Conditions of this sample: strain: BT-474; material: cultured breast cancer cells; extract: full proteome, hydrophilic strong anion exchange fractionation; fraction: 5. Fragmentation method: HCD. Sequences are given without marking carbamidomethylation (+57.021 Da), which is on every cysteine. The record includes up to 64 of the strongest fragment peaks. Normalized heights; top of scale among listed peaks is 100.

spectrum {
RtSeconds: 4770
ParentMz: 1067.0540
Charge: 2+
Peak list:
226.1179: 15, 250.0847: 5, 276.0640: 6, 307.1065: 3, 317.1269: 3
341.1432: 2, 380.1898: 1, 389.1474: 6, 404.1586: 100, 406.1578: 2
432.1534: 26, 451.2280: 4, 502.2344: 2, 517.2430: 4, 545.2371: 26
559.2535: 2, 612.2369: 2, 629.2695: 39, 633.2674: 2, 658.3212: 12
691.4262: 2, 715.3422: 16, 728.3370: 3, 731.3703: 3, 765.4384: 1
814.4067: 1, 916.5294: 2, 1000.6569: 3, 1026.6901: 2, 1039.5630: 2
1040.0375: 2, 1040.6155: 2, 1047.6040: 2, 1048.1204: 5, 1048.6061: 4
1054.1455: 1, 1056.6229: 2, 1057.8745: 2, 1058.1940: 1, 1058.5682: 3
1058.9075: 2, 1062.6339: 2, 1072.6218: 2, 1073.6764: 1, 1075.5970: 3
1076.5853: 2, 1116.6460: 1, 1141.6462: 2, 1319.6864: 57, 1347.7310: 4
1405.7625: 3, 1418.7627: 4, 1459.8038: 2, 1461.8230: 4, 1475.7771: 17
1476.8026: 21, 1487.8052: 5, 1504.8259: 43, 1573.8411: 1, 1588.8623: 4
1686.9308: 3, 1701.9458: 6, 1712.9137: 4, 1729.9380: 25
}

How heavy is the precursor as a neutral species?
2132.093 Da, i.e. (m/z − 1.00728) × 2.

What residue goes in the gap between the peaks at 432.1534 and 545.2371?
The step is 113.0837; leucine or isoleucine (L/I) has residue mass 113.0841 and matches it.

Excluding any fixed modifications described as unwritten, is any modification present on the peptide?
Yes, the peptide is modified: carbamylation on the N-terminus.

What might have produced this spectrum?
[Carbamyl]-LCDLLGVPRPQLVPQPGAC
Match confidence: very strong, 99%

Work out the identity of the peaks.
404.16: y4+, 1319.69: y12+, 1504.83: b13+, 629.27: y6+, 545.24: b4+, 432.15: b3+, 1729.94: b15+, 1475.78: y14+, 715.34: b6+, 226.12: int PQ, 658.32: b5+, 389.15: int CDL, 276.06: int CD, 1701.95: y16+, 250.08: y2+, 1487.81: b13-NH3+, 517.24: a4+, 1588.86: y15+, 451.23: int PQPGA, 1418.76: y13+, 1712.91: b15-NH3+, 728.34: y7+, 1405.76: b12+, 307.11: y3+, 317.13: b2+, 612.24: y6-NH3+, 691.43: int PRPQLV, 502.23: int CDLL, 380.19: int PQPG, 814.41: b7+

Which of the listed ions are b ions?
b2, b3, b4, b5, b6, b7, b12, b13 and b15.

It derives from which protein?
Tubulin-specific chaperone D (TBCD, Q9BTW9), residues 1174 to 1192.

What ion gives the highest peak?
m/z: 404.1586 | Ion: y4+ | Description: the last 4 residues (PGAC), charge 1+

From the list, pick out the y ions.
y2, y3, y4, y6, y7, y12, y13, y14, y15 and y16.